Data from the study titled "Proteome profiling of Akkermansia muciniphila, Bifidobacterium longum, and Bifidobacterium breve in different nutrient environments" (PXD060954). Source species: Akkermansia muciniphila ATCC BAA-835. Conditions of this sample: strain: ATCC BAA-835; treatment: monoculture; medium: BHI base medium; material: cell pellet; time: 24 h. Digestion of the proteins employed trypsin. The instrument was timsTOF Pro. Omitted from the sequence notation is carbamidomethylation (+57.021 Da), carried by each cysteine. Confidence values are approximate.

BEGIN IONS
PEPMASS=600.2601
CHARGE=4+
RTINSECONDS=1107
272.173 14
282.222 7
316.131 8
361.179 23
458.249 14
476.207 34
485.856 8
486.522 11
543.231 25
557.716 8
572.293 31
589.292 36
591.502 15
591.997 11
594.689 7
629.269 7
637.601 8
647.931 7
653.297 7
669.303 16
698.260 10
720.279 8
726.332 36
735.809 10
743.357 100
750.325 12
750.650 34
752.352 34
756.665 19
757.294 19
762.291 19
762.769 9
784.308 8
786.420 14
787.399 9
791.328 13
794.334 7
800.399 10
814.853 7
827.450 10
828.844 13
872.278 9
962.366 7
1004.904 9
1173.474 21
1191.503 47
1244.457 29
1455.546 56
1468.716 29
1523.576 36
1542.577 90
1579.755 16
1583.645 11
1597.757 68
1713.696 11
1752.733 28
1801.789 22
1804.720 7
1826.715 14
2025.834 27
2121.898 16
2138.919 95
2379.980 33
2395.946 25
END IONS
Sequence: MQIDASPANYDPNSIGNNWPR and a potassium ion in place of a proton (+37.956 Da), position not fixed by the fragments, probability 0.90
Precursor neutral mass: 2397.011 Da
Peak assignments:
* 272.17 = y2
* 458.25 = y3
* 572.29 = y4
* 629.27 = b6-NH3
* 669.30 = y5-NH3
* 726.33 = y6-NH3
* 735.81 = y12^2
* 743.36 = y6
* 784.31 = y13-NH3^2
* 1004.90 = y18-NH3^2
* 1244.46 = b11
* 1455.55 = b13
* 1542.58 = b14
* 1752.73 = y15
* 1826.72 = b17
* 2025.83 = y18
* 2121.90 = y19-NH3
* 2138.92 = y19